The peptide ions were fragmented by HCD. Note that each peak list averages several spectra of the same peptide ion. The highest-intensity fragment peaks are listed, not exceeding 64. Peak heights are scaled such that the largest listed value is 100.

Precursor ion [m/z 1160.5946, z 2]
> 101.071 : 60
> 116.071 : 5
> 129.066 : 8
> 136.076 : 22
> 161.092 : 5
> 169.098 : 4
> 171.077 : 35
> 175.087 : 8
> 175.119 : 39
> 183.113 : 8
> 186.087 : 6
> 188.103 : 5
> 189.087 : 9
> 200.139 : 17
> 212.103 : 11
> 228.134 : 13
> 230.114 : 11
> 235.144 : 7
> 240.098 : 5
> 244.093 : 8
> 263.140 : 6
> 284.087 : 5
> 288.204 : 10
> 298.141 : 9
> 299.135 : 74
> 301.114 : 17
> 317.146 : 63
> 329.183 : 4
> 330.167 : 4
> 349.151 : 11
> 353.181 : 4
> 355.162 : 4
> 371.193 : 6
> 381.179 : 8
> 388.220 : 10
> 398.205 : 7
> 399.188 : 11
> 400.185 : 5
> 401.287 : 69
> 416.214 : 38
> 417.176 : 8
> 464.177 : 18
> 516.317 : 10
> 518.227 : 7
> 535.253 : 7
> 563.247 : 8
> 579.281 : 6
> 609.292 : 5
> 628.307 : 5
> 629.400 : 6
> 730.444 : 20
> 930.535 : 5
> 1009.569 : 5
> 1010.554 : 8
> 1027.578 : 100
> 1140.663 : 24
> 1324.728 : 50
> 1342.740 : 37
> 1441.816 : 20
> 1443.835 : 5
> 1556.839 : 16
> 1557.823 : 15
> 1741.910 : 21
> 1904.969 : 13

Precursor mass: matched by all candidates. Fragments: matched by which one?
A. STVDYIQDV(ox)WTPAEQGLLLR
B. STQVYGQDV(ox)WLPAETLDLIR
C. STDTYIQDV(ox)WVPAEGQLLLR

STQVYGQDV(ox)WLPAETLDLIR, option B.

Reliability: firm, 99%
Explained peaks: 101.071 is imm Q, 136.076 is imm Y, 161.092 is a2, 169.098 is int PA, 171.077 is b2-H2O, 175.119 is y1, 186.087 is int GQ, 189.087 is b2, 200.139 is int QV-CO, 212.103 is int TQ-H2O, 228.134 is int QV, 230.114 is int TQ, 235.144 is int VY-CO, 244.093 is int QD, 263.140 is int VY, 288.204 is y2, 298.141 is int PAE, 299.135 is b3-H2O, 301.114 is int GQD, 317.146 is b3, 329.183 is int TQV, 330.167 is int TLD, 349.151 is int YGQ, 388.220 is a4, 398.205 is b4-H2O, 399.188 is b4-NH3, 400.185 is b4-NH3 13C, 401.287 is y3, 416.214 is b4, 417.176 is int DV(ox)W, 464.177 is int YGQD, 516.317 is y4, 579.281 is b5, 629.400 is y5, 730.444 is y6, 930.535 is y8, 1009.569 is y9-H2O, 1010.554 is y9-NH3, 1027.578 is y9, 1140.663 is y10, 1441.816 is y12, 1556.839 is y13, 1557.823 is y13 13C, 1741.910 is y15, 1904.969 is y16